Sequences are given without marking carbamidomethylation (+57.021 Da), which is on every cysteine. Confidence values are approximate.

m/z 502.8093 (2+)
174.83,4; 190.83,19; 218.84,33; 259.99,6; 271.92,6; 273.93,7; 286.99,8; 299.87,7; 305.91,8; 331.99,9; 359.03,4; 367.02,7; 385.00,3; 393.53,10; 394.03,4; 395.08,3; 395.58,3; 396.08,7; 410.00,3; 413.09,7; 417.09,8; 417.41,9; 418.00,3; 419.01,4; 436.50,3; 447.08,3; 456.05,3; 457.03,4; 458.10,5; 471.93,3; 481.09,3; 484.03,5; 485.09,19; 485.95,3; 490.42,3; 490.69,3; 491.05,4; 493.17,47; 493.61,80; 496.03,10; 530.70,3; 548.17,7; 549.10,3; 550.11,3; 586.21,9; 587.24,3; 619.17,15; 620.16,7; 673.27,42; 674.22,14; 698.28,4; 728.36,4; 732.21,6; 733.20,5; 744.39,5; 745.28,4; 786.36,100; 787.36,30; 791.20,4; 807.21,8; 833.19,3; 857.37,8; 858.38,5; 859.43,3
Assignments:
259.99	y2 +LK
359.03	y3 +V
586.21	y5 +NL
673.27	y6 +S
786.36	y7 +L
393.53	y7++
857.37	y8 +A
218.84	b2 +FA
331.99	b3 +L
419.01	b4 +S
745.28	b7 +NLV
858.38	b8 +L
190.83	a2
493.61	precursor-H2O++
587.24	y5 isotope
674.22	y6 isotope
787.36	y7 isotope
859.43	b8 isotope
Plausible peptides:
- FALSNLVLK | toss-up
- FALSNIVLK | toss-up
The sequence fits with Ile and with Leu.
Precursor neutral mass: 1003.604 Da

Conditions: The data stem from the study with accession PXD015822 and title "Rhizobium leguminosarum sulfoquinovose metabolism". The sample is from Rhizobium cf. leguminosarum. The sample: material: whole cell lysate; treatment: sulfoquinovose. The digesting enzyme was trypsin. Peptides were fragmented with CID and the spectra were recorded on LTQ Orbitrap Elite. Fragment masses are of low resolution, good to about 0.5 m/z.